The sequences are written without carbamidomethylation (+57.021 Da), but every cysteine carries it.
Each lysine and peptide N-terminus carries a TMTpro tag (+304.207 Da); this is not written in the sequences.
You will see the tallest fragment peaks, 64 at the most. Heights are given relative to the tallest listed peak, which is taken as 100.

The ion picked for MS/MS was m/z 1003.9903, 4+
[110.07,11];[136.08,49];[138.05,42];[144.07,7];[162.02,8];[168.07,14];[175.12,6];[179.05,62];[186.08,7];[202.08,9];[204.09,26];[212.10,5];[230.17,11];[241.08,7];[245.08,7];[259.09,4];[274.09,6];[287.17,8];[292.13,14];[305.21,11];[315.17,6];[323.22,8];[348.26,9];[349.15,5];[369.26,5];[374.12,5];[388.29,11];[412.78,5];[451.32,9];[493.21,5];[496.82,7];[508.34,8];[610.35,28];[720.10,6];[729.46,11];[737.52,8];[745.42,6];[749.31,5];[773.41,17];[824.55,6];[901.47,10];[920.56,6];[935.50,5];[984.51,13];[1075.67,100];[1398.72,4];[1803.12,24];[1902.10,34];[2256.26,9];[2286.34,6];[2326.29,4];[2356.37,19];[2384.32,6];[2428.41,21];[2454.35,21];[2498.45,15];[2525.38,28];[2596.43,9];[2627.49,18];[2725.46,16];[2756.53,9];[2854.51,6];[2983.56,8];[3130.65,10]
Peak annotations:
| m/z | ion |
|---|---|
| 179.05 | y1 |
| 292.13 | y2 |
| 349.15 | y3 |
| 493.21 | y5 |
| 737.52 | b1 |
| 369.26 | b1^2 |
| 824.55 | b2 |
| 412.78 | b2^2 |
| 496.82 | b4^2 |
| 1902.10 | b9 |
| 2256.26 | b13 |
| 2384.32 | b15 |
| 1075.67 | b5-H3PO4 |
| 2286.34 | b15-H3PO4 |
| 2428.41 | b17-H3PO4 |
| 3130.65 | b23-H3PO4 |
| 202.08 | int SGG |
| 315.17 | int SGGL |
| 374.12 | int EED |
| 729.46 | int PQAK |
| 136.08 | Imm-Y |
| 305.21 | cleaved tag |
Proposed sequence: KSPAT(ph)PQAKPEGAAGAAAEEEEDEYSGGLC
Estimated confidence: probable
Mods: phosphorylation on T5; Error: +2.2 ppm; Matched intensity: 44%; Source protein: Gamma-soluble NSF attachment protein (Napg, A6IXL2); Neutral mass: 4011.932 Da

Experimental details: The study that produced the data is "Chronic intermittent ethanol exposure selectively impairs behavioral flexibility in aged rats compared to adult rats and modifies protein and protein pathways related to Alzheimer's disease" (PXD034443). This one is from Rattus norvegicus. The sample was digested using trypsin. Tandem mass spectra were obtained on Q Exactive HF.